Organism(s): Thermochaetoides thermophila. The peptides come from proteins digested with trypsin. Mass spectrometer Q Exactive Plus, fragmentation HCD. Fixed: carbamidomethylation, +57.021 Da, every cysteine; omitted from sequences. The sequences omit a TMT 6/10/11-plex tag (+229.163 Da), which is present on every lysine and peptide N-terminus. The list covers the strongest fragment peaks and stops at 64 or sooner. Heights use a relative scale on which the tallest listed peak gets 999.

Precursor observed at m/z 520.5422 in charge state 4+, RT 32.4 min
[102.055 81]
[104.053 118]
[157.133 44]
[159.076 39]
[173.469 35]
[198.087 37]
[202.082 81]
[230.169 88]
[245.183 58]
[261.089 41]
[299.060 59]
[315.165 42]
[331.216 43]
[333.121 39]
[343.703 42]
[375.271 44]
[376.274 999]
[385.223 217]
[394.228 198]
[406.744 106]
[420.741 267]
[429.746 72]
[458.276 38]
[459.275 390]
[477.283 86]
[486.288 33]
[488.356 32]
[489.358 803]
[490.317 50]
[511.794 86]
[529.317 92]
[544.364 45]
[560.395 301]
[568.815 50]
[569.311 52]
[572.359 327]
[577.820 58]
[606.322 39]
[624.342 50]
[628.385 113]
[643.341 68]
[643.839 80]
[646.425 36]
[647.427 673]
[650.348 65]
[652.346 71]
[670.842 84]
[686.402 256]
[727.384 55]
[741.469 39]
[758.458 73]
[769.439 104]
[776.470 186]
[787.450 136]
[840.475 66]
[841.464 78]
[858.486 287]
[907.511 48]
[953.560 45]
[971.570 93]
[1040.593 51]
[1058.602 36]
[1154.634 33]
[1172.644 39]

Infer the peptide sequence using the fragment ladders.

A neutral mass of 2078.140 Da follows from the precursor at m/z 520.5422 with charge 4+.

y series from the C-terminal end, starting value H2O + H+ (19.018):
y1 376.274: +357.256 = K(+229.16)
y2 489.358: +113.084 = L/I
y3 560.395: +71.037 = A
y4 647.427: +87.032 = S
y5 776.470: +129.043 = E
y6 907.511: +131.041 = M
Last y ion to MH+: 1171.64 = a gap, left open

b-ion ladder, read starting at the N-terminus, from a single proton (1.007):
b1 331.216: +330.209 = T with the terminal +229.16
b2 459.275: +128.059 = Q
b3 572.359: +113.084 = L/I
b4 686.402: +114.043 = N
b5 787.450: +101.048 = T
b6 858.486: +71.036 = A
b7 971.570: +113.084 = L/I
b8 1058.602: +87.032 = S
b9 1172.644: +114.042 = N

TQLNTALSNMESALK matches; calculated mass 2078.145 Da. The masses do not tell L from I, so that choice is not read from the ladders.

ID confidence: 0.99
Peak identities: 102.055 = imm E, 104.053 = imm M, 159.076 = int SA, 202.082 = int SN, 230.169 = intact tag, 245.183 = y2++, 261.089 = int ME, 315.165 = int LSN, 331.216 = b1, 333.121 = int SNM, 376.274 = y1, 459.275 = b2, 489.358 = y2, 544.364 = a3, 560.395 = y3, 572.359 = b3, 647.427 = y4, 686.402 = b4, 758.458 = y5-H2O, 769.439 = b5-H2O, 776.470 = y5, 787.450 = b5, 840.475 = b6-H2O, 841.464 = b6-NH3, 858.486 = b6, 907.511 = y6, 953.560 = b7-H2O, 971.570 = b7, 1040.593 = b8-H2O, 1058.602 = b8, 1154.634 = b9-H2O, 1172.644 = b9